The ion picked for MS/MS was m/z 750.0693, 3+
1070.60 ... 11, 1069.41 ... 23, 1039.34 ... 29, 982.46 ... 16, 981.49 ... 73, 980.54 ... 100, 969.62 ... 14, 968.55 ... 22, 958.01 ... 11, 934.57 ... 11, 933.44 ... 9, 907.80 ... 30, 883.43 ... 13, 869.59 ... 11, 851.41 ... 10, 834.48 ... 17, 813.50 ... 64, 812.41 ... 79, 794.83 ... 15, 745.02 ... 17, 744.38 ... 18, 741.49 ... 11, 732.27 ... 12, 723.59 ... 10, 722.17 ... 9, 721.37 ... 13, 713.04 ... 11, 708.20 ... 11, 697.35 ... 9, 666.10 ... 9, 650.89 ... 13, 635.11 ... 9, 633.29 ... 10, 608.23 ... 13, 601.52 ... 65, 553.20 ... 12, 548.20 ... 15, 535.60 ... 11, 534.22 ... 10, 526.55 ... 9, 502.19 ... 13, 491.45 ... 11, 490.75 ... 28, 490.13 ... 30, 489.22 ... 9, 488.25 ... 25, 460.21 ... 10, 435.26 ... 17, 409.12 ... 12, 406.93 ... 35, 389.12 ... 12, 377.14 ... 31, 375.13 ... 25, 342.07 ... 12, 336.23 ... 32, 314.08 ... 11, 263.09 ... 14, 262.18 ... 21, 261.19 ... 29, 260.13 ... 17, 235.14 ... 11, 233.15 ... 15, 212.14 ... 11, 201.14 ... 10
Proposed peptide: TAYVILAHVTAQPAPNPEDLK
Reliability: 0.99
Modifications: none | Chemical formula: C102H162N26O31 | Precursor error: -1.7 ppm | Cleavages seen: 13 of 20 | Taxon: Bos taurus | Observed mass: 2247.186 Da | Cleavage: one end was not made by the enzyme | Residues the ladder does not order: T1-Y3, L6-A7, A11-Q12, P15-N16, P17-E18, L20-K21
Marked peaks: 980.54 [y(9)], 812.41 [y(7)], 981.49 [y(9) isotope], 601.52 [y(5)], 406.93 [y(7)^2], 336.23 [b(3)], 907.80 [y(17)^2], 375.13 [y(3)], 1069.41 [b(10)], 968.55 [b(9)], 744.38 [parent-18^3], 260.13 [y(2)], 435.26 [b(4)], 548.20 [b(5)], 969.62 [b(9) isotope], 883.43 [y(8)], 732.27 [b(7)], 869.59 [b(8)], 1070.60 [b(10) isotope], 535.60 [b(10)^2], 851.41 [b(8)-18 or y(16)^2], 697.35 [y(6)-18], 635.11 [b(12)^2]

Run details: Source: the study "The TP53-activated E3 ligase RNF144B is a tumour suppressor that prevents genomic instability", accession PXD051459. The material is from Mus musculus. Sample conditions: material: oncogene-expressing (E1A, HRas G12V) mouse embryonic fibroblasts; genotype: control shRNA (Renilla); medium: DMEM with 10% FBS. Proteolysis: trypsin. Recorded with HCD fragmentation (instrument: Orbitrap Eclipse). Fragment m/z values are accurate only to about 0.5.